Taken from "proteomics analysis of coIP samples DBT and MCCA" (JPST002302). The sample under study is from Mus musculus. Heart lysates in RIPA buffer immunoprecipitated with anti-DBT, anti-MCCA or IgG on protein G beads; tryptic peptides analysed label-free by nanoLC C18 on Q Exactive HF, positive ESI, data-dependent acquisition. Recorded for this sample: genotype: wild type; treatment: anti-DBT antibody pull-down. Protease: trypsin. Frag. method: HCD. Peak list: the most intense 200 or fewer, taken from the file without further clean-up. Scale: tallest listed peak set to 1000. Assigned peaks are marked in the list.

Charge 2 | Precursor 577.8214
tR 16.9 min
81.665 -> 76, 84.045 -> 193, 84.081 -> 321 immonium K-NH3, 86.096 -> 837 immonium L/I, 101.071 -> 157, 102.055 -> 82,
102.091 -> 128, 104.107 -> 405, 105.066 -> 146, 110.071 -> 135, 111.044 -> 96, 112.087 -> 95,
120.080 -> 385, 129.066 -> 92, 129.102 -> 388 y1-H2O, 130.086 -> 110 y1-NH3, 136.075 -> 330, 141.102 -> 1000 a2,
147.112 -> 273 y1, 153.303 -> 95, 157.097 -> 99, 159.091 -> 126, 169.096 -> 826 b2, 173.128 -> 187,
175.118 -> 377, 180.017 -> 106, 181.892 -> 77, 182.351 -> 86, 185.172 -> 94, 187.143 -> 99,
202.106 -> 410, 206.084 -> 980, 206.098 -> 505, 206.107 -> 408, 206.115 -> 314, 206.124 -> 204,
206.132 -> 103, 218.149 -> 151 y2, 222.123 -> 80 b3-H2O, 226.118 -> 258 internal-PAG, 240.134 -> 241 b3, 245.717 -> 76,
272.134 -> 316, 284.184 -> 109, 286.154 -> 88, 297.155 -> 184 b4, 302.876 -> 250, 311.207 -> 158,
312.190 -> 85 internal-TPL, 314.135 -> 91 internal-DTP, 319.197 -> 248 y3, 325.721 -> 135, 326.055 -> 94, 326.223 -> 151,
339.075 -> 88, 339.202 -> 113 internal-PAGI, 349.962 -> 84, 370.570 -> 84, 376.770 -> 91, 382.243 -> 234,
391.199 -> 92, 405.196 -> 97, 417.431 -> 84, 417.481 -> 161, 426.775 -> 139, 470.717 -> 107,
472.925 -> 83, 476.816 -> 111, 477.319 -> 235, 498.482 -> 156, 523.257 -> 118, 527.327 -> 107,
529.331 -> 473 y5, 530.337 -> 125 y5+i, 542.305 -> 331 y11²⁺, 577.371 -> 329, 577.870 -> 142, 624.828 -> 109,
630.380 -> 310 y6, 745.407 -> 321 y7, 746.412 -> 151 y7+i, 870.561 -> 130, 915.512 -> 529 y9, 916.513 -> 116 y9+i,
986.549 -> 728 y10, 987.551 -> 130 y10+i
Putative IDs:
1. APAGIDTPLTAK, probability 0.99
Monoisotopic mass: 1153.6343 Da
Error: -5.2 ppm
Share of listed intensity explained: 44%
Backbone bonds with an ion: 10 of 11